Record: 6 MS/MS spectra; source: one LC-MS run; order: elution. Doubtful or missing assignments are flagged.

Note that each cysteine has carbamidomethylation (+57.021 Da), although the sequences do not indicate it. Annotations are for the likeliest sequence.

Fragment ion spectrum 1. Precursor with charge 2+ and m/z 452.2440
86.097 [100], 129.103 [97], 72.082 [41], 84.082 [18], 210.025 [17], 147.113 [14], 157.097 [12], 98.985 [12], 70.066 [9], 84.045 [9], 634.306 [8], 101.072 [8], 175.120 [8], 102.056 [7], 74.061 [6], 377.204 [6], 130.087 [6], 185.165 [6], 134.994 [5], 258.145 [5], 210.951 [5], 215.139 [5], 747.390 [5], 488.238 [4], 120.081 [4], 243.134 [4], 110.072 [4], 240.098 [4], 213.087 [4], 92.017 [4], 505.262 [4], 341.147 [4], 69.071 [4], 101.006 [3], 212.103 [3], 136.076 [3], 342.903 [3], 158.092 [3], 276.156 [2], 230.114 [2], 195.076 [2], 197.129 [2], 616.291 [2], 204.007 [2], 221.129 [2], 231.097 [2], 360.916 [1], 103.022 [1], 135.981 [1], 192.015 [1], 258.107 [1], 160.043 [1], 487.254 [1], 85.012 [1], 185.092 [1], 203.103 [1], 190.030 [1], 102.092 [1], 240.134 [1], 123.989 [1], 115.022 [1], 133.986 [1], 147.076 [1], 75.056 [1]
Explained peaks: 147.113 y1 +K | 276.156 y2 +E | 377.204 y3 +T | 505.262 y4 +Q | 634.306 y5 +E | 747.390 y6 +I | 157.097 b2 +GV | 130.087 y1-17 | 258.145 y2-18 | 487.254 y4-18 | 488.238 y4-17 | 616.291 y5-18 | 129.103 a2 | 203.103 int(TE-28) | 212.103 int(QT-18) | 213.087 int(TE-18) | 215.139 int(IE-28) | 230.114 int(QT) | 231.097 int(TE) | 240.098 int(EQ-18) | 243.134 int(IE) | 258.107 int(EQ) | 72.082 imm V | 74.061 imm T | 84.045 imm E-18 | 84.082 imm K-17 | 86.097 imm L/I | 101.072 imm Q | 102.056 imm E
Interpretation: GVIEQTEK
ID confidence: 99%

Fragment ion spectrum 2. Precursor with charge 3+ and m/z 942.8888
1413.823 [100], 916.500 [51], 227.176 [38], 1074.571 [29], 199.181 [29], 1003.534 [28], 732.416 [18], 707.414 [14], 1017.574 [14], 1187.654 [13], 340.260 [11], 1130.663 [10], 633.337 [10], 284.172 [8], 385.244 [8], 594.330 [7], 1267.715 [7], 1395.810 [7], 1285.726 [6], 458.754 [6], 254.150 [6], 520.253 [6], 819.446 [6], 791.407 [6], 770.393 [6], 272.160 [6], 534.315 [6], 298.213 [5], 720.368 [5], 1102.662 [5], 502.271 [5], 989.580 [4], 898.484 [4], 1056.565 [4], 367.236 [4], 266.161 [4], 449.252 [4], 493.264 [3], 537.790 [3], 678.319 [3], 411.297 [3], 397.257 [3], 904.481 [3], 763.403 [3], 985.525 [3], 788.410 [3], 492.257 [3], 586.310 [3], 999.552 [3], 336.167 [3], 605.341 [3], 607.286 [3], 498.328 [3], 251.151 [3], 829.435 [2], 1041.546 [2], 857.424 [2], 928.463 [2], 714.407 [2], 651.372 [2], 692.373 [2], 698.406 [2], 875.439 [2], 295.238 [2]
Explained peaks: 1074.571 y10 | 537.790 y10^2+ | 1187.654 y11 +I | 594.330 y11^2+ | 1413.823 y13 +IL | 707.414 y13^2+ | 1056.565 y10-18 | 1395.810 y13-18 | 698.406 y13-18^2+
Interpretation: (ac)-M(ox)KVSEAALSLLVLILIITSASRSQPK
ID confidence: 60%

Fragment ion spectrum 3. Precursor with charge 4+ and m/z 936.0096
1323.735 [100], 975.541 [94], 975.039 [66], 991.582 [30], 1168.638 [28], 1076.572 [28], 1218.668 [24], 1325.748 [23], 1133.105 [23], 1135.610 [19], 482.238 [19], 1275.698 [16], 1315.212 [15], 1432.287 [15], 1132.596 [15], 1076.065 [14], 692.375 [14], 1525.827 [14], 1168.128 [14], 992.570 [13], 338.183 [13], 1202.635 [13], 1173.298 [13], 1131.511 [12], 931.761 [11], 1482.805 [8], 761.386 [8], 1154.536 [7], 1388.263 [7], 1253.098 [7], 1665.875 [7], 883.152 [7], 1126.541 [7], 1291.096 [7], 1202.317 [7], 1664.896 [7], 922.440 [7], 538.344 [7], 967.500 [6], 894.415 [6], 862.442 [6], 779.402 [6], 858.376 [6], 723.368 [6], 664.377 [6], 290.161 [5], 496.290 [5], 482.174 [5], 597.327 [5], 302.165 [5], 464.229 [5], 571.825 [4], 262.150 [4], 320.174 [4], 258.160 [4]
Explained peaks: 538.344 y4 | 991.582 y8 | 496.290 y8^2+ | 1664.896 y14 | 975.039 y16^2+ +KR | 1076.065 y18^2+ +SD | 1132.596 y19^2+ +L | 1168.128 y20^2+ +A | 1218.668 y21^2+ +T | 1323.735 y23^2+ +PL | 338.183 b3 +HSI | 482.238 b5 +SG | 692.375 b7 +PI | 779.402 b8 +S | 967.500 b10 +TS | 1315.212 y23-17^2+ | 320.174 b3-18 | 464.229 b5-18 | 761.386 b8-18 | 862.442 b9-18 | 1135.610 b22-18^2+ | 664.377 a7 | 931.761 parent-17^4+ | 975.541 y16^2+ M+1 | 1076.572 y18^2+ M+1 | 1133.105 y19^2+ M+1 | 1168.638 y20^2+ M+1
Interpretation: HSISGPISTSKPLTALSDKRPNYGEIPVQEHLLR
ID confidence: 90%

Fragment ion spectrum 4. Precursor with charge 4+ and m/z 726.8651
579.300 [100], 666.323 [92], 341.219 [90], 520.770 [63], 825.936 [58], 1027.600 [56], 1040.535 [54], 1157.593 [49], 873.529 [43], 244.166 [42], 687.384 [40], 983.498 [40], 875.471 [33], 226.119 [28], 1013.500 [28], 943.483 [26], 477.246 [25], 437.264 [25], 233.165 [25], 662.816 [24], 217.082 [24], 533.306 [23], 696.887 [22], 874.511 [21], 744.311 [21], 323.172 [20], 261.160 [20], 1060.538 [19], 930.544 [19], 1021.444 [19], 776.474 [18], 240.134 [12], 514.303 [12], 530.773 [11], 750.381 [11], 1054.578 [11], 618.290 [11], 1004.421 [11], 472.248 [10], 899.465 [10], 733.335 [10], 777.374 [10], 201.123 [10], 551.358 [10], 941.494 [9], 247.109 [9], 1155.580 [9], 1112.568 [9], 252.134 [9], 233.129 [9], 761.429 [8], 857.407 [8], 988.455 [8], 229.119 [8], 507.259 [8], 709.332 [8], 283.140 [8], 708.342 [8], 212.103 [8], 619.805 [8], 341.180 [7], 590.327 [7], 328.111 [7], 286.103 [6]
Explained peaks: 244.166 y2 +PK | 341.219 y3 +P | 551.358 y5 +PL | 776.474 y7 +PQ | 873.529 y8 +P | 437.264 y8^2+ | 930.544 y9 +G | 1027.600 y10 +P | 514.303 y10^2+ | 283.140 b3 +GPQ | 1021.444 b10 | 1004.421 b10-17 | 212.103 int(GGP) | 240.134 int(PAA) | 252.134 int(PGP) | 323.172 int(PPQ) | 477.246 int(PGPPQ) | 618.290 int(PTFGSQ)
Interpretation: GPQSNYGGPYPAAPTFGSQPGPPQPLPPK
ID confidence: 90%

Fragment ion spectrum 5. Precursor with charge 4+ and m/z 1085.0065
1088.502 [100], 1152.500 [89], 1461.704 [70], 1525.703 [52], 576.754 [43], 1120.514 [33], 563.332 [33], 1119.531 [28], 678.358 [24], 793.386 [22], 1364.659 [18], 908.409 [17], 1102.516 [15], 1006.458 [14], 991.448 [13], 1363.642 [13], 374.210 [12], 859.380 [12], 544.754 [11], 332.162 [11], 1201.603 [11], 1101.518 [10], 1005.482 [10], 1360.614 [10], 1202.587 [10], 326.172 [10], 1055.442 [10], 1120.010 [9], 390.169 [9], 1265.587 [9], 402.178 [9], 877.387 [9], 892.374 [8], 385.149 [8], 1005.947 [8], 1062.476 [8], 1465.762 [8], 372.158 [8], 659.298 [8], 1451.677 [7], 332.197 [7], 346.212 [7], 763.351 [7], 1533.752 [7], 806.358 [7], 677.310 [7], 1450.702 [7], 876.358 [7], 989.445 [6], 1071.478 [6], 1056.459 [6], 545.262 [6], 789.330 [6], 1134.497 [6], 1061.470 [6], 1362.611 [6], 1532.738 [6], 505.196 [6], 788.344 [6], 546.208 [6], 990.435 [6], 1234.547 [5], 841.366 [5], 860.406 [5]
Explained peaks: 563.332 y4 | 678.358 y5 +D | 793.386 y6 +D | 908.409 y7 +D | 1055.442 y8 +M(ox) | 1152.500 y9 +P | 576.754 y9^2+ | 1265.587 y10 +I | 1525.703 y12 +PY | 763.351 y12^2+ | 332.197 b3 +LFA | 677.310 b6 +EDT | 806.358 b7 +E | 877.387 b8 +A | 1005.482 b9 +K | 1119.531 b10 +N | 1363.642 b12 +PF | 1450.702 b13 +S | 1005.947 b18^2+ | 1062.476 b19^2+ +L | 1120.010 b20^2+ +D | 991.448 y8-64 | 1088.502 y9-64 | 1134.497 y9-18 | 544.754 y9-64^2+ | 1364.659 y11-64 | 1461.704 y12-64 | 1532.738 y13-64 | 659.298 b6-18 | 788.344 b7-18 | 859.380 b8-18 | 1101.518 b10-18 | 1102.516 b10-17 | 1533.752 b14-18 | 1362.611 b24-17^2+ | 332.162 int(PFS) | 372.158 int(LEM(ox)-18) | 374.210 int(PYI) | 390.169 int(LEM(ox)) | 505.196 int(DLEM(ox))
Interpretation: LFAEDTEAKNPFSTQDTDLDLEM(ox)LAPYIPM(ox)DDDFQLR
ID confidence: 99%

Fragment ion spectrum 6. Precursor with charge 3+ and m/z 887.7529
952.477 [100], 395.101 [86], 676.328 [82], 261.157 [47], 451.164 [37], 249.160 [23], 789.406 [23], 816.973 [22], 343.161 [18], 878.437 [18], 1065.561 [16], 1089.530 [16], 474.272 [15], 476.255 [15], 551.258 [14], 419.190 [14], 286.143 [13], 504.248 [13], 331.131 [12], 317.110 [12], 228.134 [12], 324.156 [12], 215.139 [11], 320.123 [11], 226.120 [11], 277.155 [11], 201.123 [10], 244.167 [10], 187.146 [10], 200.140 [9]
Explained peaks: 261.157 y2 +NK | 474.272 y4 +NV | 676.328 y6 +SD | 789.406 y7 +I | 952.477 y8 +Y | 1065.561 y9 +I | 504.248 b5 | 286.143 y5-18^2+ | 476.255 a5 | 187.146 int(LT-28) | 201.123 int(IS) | 215.139 int(LT) | 249.160 int(IY-28) | 277.155 int(IY) | 317.110 int(SDN) | 320.123 int(DGF)
Interpretation: ALDGFVM(ox)VLTDDGDMIYISDNVNK
ID confidence: 50%
Also possible: ALDGFVMVLTDDGDM(ox)IYISDNVNK 40%

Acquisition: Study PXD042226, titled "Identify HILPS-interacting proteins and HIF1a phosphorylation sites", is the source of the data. The sample under study is from Homo sapiens. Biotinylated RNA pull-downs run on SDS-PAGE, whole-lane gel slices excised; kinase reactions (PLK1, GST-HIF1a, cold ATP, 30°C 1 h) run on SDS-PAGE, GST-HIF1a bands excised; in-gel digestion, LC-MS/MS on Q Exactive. Experimental condition: material: in vitro kinase reaction (recombinant GST-HIF1a); treatment: kinase: PLK1 K82R (kinase-dead control). Digestion protease: trypsin. The fragmentation method was HCD, and the measurements were made on Q Exactive.